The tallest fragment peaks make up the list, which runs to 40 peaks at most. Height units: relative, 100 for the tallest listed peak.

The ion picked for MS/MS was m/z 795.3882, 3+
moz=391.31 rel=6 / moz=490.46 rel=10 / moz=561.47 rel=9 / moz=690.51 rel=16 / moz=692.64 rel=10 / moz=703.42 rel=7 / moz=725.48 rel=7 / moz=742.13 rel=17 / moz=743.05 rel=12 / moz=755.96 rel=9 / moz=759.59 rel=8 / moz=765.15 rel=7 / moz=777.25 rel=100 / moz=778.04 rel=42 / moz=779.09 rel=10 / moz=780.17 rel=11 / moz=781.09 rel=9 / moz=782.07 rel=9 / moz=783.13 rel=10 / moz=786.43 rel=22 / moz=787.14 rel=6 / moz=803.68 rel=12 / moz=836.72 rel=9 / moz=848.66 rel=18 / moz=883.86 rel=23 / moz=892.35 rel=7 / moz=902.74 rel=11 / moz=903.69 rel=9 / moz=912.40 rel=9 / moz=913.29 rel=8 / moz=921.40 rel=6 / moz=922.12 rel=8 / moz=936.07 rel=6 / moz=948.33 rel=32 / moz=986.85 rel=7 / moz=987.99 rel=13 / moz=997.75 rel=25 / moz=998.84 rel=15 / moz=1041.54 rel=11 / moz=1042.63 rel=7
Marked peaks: y3 +SER = 391.31, y5 +AV = 561.47, y7 +IE = 803.68, y8 +V = 902.74, b14++ = 692.64, b15++ +V = 742.13, b20++ = 997.75, y4 or b5 = 490.46, y6 or b7 = 690.51, y18++ or b19++ = 948.33
Plausible peptides: {"VSTTTSLADM(ox)SSADVVIEAVSER": "90%"}
Formula: C97H166N26O41S
Theoretical neutral mass: 2383.1425 Da
Mass error: +0.1 ppm
Bonds covered: 5 of 22
Neutral mass: 2383.143 Da

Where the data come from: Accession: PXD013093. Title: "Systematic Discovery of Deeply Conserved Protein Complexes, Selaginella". Species sampled: Selaginella moellendorffii. Digestion enzyme: trypsin. Data were collected on Orbitrap Fusion Lumos. Fragment tolerance: 0.5 m/z.